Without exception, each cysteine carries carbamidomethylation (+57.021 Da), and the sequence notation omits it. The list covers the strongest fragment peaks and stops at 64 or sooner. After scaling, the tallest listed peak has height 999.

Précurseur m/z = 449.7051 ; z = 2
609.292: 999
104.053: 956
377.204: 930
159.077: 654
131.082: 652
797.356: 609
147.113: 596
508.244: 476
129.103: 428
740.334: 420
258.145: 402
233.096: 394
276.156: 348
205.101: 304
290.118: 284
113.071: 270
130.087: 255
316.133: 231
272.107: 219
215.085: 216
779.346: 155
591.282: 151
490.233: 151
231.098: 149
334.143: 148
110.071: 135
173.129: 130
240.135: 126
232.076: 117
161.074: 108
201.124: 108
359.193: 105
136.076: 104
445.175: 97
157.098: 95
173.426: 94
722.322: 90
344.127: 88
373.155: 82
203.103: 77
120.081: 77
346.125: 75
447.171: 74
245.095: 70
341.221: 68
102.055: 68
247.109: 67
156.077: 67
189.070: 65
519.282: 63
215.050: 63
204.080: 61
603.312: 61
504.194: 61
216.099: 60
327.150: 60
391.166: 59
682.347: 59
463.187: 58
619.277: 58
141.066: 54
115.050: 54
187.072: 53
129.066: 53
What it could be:
- TGMTMTEK (99%)
Mods: none
Molecular formula: C35H63N9O14S2
Intensity explained: 81%
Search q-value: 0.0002
Peak labels: imm E at 102.055, imm M at 104.053, y1-H2O at 129.103, y1-NH3 at 130.087, a2 at 131.082, b2-H2O at 141.066, y1 at 147.113, b2 at 159.077, int(GM-CO) at 161.074, int(GM) at 189.070, int(TE-CO) at 203.103, int(MT-CO) at 205.101, int(MT-H2O) at 215.085, int(TE) at 231.098, int(MT) at 233.096, y2-H2O at 258.145, b3-H2O at 272.107, y2 at 276.156, b3 at 290.118, int(TMT-H2O) at 316.133, int(TMT) at 334.143, y3-H2O at 359.193, b4-H2O at 373.155, y3 at 377.204, b4 at 391.166, int(TMTE) at 463.187, y4-H2O at 490.233, b5-H2O at 504.194, y4 at 508.244, y5-H2O at 591.282, y5 at 609.292, y6-H2O at 722.322, y6 at 740.334, y7-H2O at 779.346, y7 at 797.356

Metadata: The sample originates from Arabidopsis thaliana. The sample: strain: T87 cell line; material: cultured cells; genotype: stably expressing 3xFLAG-10xHis-NRPE1 and GFP; extract: anti-FLAG affinity purified Pol V complex; medium: JPL3 medium. The peptides result from digestion with trypsin. Fragmentation was carried out by HCD, with Q Exactive as the instrument.